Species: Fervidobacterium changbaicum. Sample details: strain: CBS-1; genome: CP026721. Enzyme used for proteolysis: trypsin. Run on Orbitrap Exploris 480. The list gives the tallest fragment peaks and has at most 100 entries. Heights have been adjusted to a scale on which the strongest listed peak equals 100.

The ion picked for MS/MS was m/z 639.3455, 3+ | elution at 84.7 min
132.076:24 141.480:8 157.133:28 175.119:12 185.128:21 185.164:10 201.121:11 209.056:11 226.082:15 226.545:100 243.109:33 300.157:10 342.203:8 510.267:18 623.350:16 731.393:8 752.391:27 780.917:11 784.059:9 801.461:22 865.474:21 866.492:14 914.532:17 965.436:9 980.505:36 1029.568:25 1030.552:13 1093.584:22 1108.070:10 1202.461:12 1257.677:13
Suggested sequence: NQIVGFDIDIANELAKR (0.99)
Calculated monoisotopic mass: 1915.0163 Da; Explained intensity: 29%; Cleavages seen: 8 of 16; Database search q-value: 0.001; From protein: Basic amino acid ABC transporter substrate-binding protein (CBS1_03555, A0ABX5QR36); Neutral mass: 1915.015 Da; Residues whose order the peaks leave open: N1-Q2, G5-F6, D7-I8, A11-K16
Fragment matches:
175.119	y1
226.082	b2-NH3
243.109	b2
300.157	internal-DIA
342.203	internal-IDI
731.393	y13++
780.917	y14++
801.461	y7
914.532	y8
1029.568	y9
1257.677	y11
Apparently also in the isolation window: LALDLEIATYR, charge 2, m/z 639.36; its peaks: b2 185.128, y4 510.267, y5 623.350, y6 752.391, y7 865.474, y8 980.505, y9 1093.584